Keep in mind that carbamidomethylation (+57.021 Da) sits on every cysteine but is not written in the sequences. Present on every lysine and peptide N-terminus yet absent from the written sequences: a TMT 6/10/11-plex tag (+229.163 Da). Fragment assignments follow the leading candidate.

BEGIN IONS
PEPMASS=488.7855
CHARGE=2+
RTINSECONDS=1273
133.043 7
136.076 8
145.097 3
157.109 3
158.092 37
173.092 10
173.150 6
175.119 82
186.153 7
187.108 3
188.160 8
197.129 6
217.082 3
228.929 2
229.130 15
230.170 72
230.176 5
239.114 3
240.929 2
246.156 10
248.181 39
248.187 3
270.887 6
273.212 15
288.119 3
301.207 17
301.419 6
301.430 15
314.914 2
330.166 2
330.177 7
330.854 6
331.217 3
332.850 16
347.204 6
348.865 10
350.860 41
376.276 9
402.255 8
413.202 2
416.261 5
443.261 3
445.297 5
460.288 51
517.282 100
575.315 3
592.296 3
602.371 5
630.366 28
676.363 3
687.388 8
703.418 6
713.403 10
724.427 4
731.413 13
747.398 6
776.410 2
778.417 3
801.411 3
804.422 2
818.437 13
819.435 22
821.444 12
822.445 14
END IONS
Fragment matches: 175.119 -> y1 +R, 246.156 -> y2 +A, 347.204 -> y3 +T, 460.288 -> y4 +L, 575.315 -> y5 +D, 676.363 -> y6 +T, 301.207 -> b1 +A, 402.255 -> b2 +T, 517.282 -> b3 +D, 630.366 -> b4 +L, 731.413 -> b5 +T, 157.109 -> y1-H2O, 158.092 -> y1-NH3, 229.130 -> y2-NH3, 330.177 -> y3-NH3, 443.261 -> y4-NH3, 713.403 -> b5-H2O, 273.212 -> a1, 602.371 -> a4, 703.418 -> a5, 145.097 -> internal-TA-CO, 173.092 -> internal-TA, 217.082 -> internal-TD, 330.166 -> internal-TDL, 230.170 -> tag ion
Candidate: ATDLTAR
Posterior probability: 0.98
Formula: C38[13C]4H74N11[15N]O14
Matched intensity: 61%
Bond coverage: 6 of 6
Stretches of unproven order: none

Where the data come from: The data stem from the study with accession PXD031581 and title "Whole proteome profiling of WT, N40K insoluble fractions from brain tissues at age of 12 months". Species sampled: Mus musculus. Recorded for this sample: run type: fraction series; material: hippocampus; time: 12 months of age; extract: RIPA-insoluble fraction (8 M urea, 2% SDS); tmt mix: wild type and N40K transgenic; fraction: 32. Proteolytic enzyme: trypsin. Spectra were acquired by HCD fragmentation; the instrument was Q Exactive HF.